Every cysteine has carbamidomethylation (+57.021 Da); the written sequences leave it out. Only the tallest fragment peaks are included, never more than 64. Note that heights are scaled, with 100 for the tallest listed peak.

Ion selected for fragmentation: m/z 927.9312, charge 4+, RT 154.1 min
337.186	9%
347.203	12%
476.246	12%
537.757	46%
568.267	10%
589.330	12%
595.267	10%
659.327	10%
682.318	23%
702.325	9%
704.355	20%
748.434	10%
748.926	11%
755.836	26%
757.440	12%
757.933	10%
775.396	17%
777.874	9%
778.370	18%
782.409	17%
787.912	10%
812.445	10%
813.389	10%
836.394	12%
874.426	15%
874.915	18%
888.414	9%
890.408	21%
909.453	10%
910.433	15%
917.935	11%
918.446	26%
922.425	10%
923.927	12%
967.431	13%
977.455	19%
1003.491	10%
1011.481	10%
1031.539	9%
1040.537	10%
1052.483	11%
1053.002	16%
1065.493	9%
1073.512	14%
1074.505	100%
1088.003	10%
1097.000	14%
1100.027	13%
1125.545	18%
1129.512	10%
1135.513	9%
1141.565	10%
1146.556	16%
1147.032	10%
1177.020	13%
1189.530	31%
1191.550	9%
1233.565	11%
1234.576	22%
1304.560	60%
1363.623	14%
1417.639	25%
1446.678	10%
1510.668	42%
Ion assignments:
y3 +ATR 347.203
y4 +E 476.246
y5 +L 589.330
y6 +D 704.355
y7 +A 775.396
y8 +D 890.408
y9 +S 977.455
y10 +P 1074.505
y10^2+ 537.757
y11 +D 1189.530
y11^2+ 595.267
y12 +D 1304.560
y13 +L 1417.639
y22^2+ 1100.027
b5 659.327
b9 1135.513
b9^2+ 568.267
b10 +V 1234.576
b11 +E 1363.623
b11^2+ 682.318
b12 +M(+15.99) 1510.668
b12^2+ 755.836
b15^2+ +PPA 888.414
b16^2+ +A 923.927
b17^2+ +S 967.431
b20^2+ +STA 1097.000
y16-NH3^2+ 836.394
b19-H2O^2+ 1052.483
b20-H2O^2+ 1088.003
int PPAA 337.186
Candidate: M(+15.99)QNLRPDYTVEM(+15.99)PPAASSTAVLDDPSDADLEATR [very high]
Chemical formula: C154H246N42O60S2; Monoisotopic mass: 3707.6931 Da; Bonds covered: 20 of 33; Precursor neutral mass: 3707.696 Da; Order not fixed by the main ion series: M1-R5, P6-T9, P13-A15, S18-A20, A32-R34

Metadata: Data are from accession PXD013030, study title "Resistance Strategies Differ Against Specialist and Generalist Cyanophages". Sample conditions: organism: Synechococcus; treatment: uninfected. enzyme=trypsin. The instrument in this experiment was Q Exactive; ions were fragmented by HCD.